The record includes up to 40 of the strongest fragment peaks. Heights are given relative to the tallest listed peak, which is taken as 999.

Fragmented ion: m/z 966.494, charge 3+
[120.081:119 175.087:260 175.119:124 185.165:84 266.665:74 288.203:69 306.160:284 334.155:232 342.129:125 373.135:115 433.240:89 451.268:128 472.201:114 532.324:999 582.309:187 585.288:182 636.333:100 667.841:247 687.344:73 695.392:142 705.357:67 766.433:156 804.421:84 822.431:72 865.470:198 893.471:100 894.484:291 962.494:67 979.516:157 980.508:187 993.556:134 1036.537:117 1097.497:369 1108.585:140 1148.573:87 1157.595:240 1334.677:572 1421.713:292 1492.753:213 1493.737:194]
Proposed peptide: VLNGEAPPSLGPSSVASPEDVQALMYLR
Confidence: 90%
Modified residues: none
Monoisotopic mass: 2896.4641 Da
Share of listed intensity explained: 42%
Bond coverage: 13 of 27
Peak assignments: y11 1334.677, y12 1421.713, y7 894.484, y11 2+ 667.841, y22 2+ 1157.595, y13 1492.753, y4 582.309, y6 766.433, y5 695.392, y9 1108.585, y8 993.556, y3 451.268, int(PED) 342.129, y1 175.119, a2 185.165, y2 288.203

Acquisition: Sample: Homo sapiens. Protein digestion was performed with trypsin. Precursor fragmentation: HCD.